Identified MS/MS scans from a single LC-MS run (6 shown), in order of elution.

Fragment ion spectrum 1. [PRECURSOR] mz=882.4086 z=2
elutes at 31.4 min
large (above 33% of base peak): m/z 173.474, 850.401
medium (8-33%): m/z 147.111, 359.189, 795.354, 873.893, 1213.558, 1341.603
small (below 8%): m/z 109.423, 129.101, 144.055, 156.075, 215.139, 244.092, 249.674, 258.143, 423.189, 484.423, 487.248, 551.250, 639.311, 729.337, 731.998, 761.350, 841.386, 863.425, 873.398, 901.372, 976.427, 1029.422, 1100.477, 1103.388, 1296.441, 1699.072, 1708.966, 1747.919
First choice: LEEEEDRGAALQM[+15.9949]EK 0.90
Matched intensity: 65%
Peaks accounted for: 129.10 = y(1)-H2O+, 147.11 = y(1)+, 215.14 = a(2)+, 258.14 = y(2)-H2O+, 359.19 = y(3)-CH4SO+, 423.19 = y(3)+, 487.25 = y(4)-CH4SO+, 551.25 = y(4)+, 729.34 = y(13)-CH4SO++, 761.35 = y(13)++, 850.40 = prec-CH4SO++, 863.43 = y(8)+, 873.40 = prec-H2O++, 873.89 = prec-NH3++, 901.37 = b(7)+, 1029.42 = b(9)+, 1100.48 = b(10)+, 1213.56 = b(11)+, 1341.60 = b(12)+

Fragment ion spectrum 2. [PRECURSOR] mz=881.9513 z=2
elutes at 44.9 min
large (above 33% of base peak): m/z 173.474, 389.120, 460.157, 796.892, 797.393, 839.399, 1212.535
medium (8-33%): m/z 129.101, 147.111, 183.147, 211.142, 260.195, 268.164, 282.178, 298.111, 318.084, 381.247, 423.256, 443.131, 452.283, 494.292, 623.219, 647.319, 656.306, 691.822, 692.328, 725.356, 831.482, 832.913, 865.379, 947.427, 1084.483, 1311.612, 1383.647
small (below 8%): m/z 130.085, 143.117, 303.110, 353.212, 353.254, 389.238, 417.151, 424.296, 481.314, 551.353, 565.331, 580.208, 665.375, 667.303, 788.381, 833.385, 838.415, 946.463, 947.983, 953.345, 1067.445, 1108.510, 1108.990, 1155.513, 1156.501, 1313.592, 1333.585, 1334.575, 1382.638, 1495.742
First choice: VAPLAVGAHNADEEELK 0.99
Matched intensity: 46%
Peaks accounted for: 129.10 = y(1)-H2O+, 130.09 = y(1)-NH3+, 143.12 = a(2)+, 147.11 = y(1)+, 260.20 = y(2)+, 268.16 = b(3)+, 282.18 = internal-APL, 353.25 = a(4)+, 381.25 = b(4)+, 389.24 = y(3)+, 452.28 = b(5)+, 551.35 = b(6)+, 647.32 = y(5)+, 656.31 = y(12)++, 691.82 = y(13)++, 692.33 = y(13)++ isotope, 788.38 = y(15)-NH3++, 796.89 = y(15)++, 797.39 = y(15)++ isotope, 833.39 = y(7)+, 947.43 = y(8)+, 1067.45 = y(9)-NH3+, 1084.48 = y(9)+, 1155.51 = y(10)+, 1212.54 = y(11)+, 1311.61 = y(12)+, 1382.64 = y(13)+, 1383.65 = y(13)+ isotope, 1495.74 = y(14)+

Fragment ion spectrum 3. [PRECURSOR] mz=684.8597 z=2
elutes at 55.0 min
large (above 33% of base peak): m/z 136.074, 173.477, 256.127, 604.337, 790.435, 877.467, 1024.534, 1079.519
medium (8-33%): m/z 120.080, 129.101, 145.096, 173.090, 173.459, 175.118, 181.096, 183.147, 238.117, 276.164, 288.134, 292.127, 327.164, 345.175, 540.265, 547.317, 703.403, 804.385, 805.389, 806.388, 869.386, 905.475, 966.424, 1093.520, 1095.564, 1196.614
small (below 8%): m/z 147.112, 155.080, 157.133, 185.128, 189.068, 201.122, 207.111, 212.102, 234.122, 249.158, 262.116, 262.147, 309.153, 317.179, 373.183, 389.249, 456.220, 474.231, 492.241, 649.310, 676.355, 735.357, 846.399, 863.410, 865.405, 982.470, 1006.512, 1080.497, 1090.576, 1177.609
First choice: ATTAFSSVGSAITR 0.99
Matched intensity: 55%
Peaks accounted for: 120.08 = F immonium, 145.10 = a(2)+, 155.08 = b(2)-H2O+, 157.13 = internal-AI-CO, 173.09 = b(2)+, 175.12 = y(1)+, 185.13 = internal-AI, 256.13 = b(3)-H2O+, 276.16 = y(2)+, 317.18 = a(4)+, 327.16 = b(4)-H2O+, 345.18 = b(4)+, 389.25 = y(3)+, 474.23 = b(5)-H2O+, 492.24 = b(5)+, 547.32 = y(5)+, 604.34 = y(6)+, 703.40 = y(7)+, 790.44 = y(8)+, 804.39 = b(9)-H2O+, 877.47 = y(9)+, 1024.53 = y(10)+, 1095.56 = y(11)+, 1196.61 = y(12)+

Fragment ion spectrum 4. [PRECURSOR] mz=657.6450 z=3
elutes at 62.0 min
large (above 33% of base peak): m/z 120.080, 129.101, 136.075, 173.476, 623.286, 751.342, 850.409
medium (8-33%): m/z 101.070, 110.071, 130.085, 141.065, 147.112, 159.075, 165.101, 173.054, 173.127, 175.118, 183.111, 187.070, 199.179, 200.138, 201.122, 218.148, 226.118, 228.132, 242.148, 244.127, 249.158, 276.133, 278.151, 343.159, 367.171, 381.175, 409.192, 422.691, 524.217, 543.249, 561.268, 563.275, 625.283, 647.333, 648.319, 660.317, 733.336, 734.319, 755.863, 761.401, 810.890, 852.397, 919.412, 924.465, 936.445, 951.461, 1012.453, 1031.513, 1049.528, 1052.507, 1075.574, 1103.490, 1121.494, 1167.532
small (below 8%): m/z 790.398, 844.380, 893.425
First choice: ADFQVDKDTTVQVDMMK 0.99
Matched intensity: 62%
Peaks accounted for: 101.07 = Q immonium, 120.08 = F immonium, 129.10 = y(1)-H2O+, 130.09 = y(1)-NH3+, 147.11 = y(1)+, 159.08 = a(2)+, 173.13 = internal-TV-CO, 183.11 = internal-TV-H2O, 187.07 = b(2)+, 200.14 = internal-QV-CO, 201.12 = internal-TV, 228.13 = internal-QV, 244.13 = internal-DK, 276.13 = internal-FQ, 278.15 = y(2)+, 343.16 = internal-QVD, 367.17 = y(6)-H2O++, 409.19 = y(3)+, 524.22 = y(4)+, 543.25 = b(5)-H2O+, 561.27 = b(5)+, 623.29 = y(5)+, 648.32 = y(11)++, 733.34 = y(6)-H2O+, 734.32 = y(6)-NH3+, 751.34 = y(6)+, 850.41 = y(7)+, 919.41 = b(8)+, 951.46 = y(8)+, 1052.51 = y(9)+, 1103.49 = b(10)-H2O+, 1121.49 = b(10)+, 1167.53 = y(10)+

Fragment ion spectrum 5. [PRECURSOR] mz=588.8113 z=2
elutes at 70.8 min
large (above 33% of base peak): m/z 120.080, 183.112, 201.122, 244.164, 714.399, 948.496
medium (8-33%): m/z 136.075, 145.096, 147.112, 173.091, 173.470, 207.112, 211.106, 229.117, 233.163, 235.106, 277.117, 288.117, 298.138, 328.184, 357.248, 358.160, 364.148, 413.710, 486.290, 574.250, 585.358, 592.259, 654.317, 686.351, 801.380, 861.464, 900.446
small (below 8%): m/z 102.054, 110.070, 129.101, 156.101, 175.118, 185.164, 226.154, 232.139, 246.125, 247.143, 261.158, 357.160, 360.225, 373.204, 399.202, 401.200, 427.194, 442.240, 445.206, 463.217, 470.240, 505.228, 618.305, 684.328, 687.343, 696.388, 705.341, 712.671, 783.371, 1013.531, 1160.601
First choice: EVSFEVELPK 0.99
Matched intensity: 62%
Peaks accounted for: 102.05 = a(1)+, 120.08 = F immonium, 129.10 = y(1)-H2O+, 147.11 = y(1)+, 201.12 = a(2)+, 207.11 = internal-SF-CO, 211.11 = b(2)-H2O+, 226.15 = y(2)-H2O+, 229.12 = b(2)+, 235.11 = internal-SF, 244.16 = y(2)+, 277.12 = internal-FE, 298.14 = b(3)-H2O+, 357.25 = y(3)+, 358.16 = internal-EVE, 364.15 = internal-SFE, 445.21 = b(4)-H2O+, 463.22 = b(4)+, 486.29 = y(4)+, 505.23 = internal-FEVE, 574.25 = b(5)-H2O+, 585.36 = y(5)+, 592.26 = b(5)+, 696.39 = y(6)-H2O+, 714.40 = y(6)+, 861.46 = y(7)+, 948.50 = y(8)+

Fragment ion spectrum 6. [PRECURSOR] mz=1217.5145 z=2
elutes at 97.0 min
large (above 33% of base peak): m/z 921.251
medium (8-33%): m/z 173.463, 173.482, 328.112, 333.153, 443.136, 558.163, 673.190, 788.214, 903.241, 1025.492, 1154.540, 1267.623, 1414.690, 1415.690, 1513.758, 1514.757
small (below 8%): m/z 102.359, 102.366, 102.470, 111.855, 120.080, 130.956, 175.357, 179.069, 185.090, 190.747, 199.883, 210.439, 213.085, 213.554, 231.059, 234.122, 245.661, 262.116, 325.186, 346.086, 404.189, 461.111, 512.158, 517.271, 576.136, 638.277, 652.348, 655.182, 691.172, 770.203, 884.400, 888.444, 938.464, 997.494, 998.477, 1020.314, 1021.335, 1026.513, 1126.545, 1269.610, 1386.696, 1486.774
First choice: NFAALLEEHEIFVPDDDDDDD 0.99
Matched intensity: 75%
Peaks accounted for: 120.08 = F immonium, 185.09 = internal-PD-CO, 213.09 = internal-PD, 231.06 = y(2)-H2O+, 234.12 = a(2)+, 262.12 = b(2)+, 328.11 = internal-PDD, 333.15 = b(3)+, 346.09 = y(3)-H2O+, 404.19 = b(4)+, 443.14 = internal-PDDD, 461.11 = y(4)-H2O+, 517.27 = b(5)+, 558.16 = internal-PDDDD, 576.14 = y(5)-H2O+, 673.19 = internal-PDDDDD, 888.44 = b(8)+, 903.24 = y(8)-H2O+, 921.25 = y(8)+, 1020.31 = y(9)+, 1025.49 = b(9)+, 1126.55 = a(10)+, 1154.54 = b(10)+, 1267.62 = b(11)+, 1386.70 = a(12)+, 1414.69 = b(12)+, 1415.69 = b(12)+ isotope, 1513.76 = b(13)+, 1514.76 = b(13)+ isotope

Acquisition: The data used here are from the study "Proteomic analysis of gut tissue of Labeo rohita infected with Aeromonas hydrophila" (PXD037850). Sample species: Labeo rohita. Sample details: material: intestine tissue; treatment: vehicle (PBS injection); time: 48 hours post infection. The digesting enzyme was trypsin. Acquisition: HCD on Orbitrap Fusion.